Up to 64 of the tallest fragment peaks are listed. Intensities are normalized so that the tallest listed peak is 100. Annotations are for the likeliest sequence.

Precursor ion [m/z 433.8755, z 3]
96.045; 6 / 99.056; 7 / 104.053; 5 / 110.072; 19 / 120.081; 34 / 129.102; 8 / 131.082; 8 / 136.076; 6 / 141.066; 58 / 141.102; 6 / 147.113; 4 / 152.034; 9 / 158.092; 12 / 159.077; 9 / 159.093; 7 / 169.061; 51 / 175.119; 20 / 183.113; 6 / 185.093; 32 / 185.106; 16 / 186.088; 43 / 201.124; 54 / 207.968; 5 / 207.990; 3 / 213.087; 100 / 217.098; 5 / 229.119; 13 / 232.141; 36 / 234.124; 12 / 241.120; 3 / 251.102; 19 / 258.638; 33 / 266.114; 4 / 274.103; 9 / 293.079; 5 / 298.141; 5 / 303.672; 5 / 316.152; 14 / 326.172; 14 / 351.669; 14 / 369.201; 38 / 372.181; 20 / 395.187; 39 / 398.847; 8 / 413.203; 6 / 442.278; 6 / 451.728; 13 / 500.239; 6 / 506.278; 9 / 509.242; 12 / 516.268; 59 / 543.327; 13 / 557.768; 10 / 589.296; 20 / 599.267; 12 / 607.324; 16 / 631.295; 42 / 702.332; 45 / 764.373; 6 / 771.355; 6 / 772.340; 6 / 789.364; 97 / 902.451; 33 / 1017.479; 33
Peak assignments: y1 +R 175.119, y2 +G 232.141, y3 +H 369.201, y3^2 185.106, y4 +F 516.268, y4^2 258.638, y5 +D 631.295, y5^2 316.152, y6 +A 702.332, y6^2 351.669, y7 +S 789.364, y7^2 395.187, y8 +L 902.451, y8^2 451.728, y9 +D 1017.479, y9^2 509.242, y10^2 +P 557.768, y10^3 372.181, b2 +AN 186.088, y7-18 771.355, y7-17 772.340, y9-18^2 500.239, b2-17 169.061, b3-17 266.114, a2 158.092, int SA-28 131.082, int SA-18 141.066, int SA 159.077, int LS-18 183.113, int PD-28 185.093, int LS 201.124, int PD 213.087, int DL 229.119, int SAD 274.103, int PDL 326.172, int PDLS 413.203, int PDLSAD 599.267, immonium H 110.072, immonium F 120.081
Peptide: ANPDLSADFHGR 0.99
PTMs: none; Theoretical neutral mass: 1298.6004 Da; Precursor mass error: +3.3 ppm; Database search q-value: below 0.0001; Measured neutral mass: 1298.605 Da; Order not shown by the fragments: A1-N2

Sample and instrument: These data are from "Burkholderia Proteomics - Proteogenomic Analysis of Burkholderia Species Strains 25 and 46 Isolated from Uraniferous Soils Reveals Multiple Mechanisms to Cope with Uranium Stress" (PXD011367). Derived from Burkholderia sp. H5.7(2011). Experimental condition: strain: SRS-46; genome: SAMN08567954; material: cells; treatment: untreated (no uranium); dose: 0 µM uranium; time: 1 day; medium: 4 M medium with 0.04% yeast extract. The sample was digested using trypsin. The mass spectrometer was Q Exactive.